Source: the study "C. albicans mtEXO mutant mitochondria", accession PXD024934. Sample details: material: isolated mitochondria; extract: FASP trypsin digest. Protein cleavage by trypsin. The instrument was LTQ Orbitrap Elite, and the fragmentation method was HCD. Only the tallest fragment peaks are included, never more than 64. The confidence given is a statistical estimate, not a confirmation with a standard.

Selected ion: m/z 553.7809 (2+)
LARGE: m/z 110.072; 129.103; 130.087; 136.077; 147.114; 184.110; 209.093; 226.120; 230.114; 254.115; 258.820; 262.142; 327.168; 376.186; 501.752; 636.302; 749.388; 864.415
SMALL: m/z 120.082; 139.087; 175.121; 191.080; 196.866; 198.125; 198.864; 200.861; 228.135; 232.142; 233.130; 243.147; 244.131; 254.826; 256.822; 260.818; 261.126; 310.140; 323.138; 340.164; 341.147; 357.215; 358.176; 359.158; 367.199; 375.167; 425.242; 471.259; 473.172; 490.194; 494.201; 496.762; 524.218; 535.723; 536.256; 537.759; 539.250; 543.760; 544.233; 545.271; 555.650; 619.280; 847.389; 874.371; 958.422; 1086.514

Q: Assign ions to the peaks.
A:
y1	147.114
y2	262.142
y3	376.186
y4	539.250
y5	636.302
y6	749.388
y7	864.415
y8++	496.762
b2	243.147
b3	358.176
b4	471.259
y1-H2O	129.103
y1-NH3	130.087
y2-H2O	244.131
y3-NH3	359.158
y4-H2O++	261.126
y5-NH3	619.280
y5-NH3++	310.140
y7-NH3	847.389
b2-NH3	226.120
b3-H2O	340.164
b3-NH3	341.147
p-NH3++	545.271
int(KDL)	357.215
int(PYN)	375.167
int(PYND)	490.194
imm(Y)	136.077

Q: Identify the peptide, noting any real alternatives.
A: NKDLPYNDK
Certainty: very strong, 99%

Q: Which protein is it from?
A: Small ribosomal subunit protein uS11m (CAALFM_C601980CA, A0A1D8PPR6), residues 99 to 107.

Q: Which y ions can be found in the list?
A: y1, y2, y3, y4, y5, y6, y7 and y8.

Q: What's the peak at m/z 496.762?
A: The identity of the m/z 496.762 peak is y8++: the last 8 residues (KDLPYNDK), charge 2+.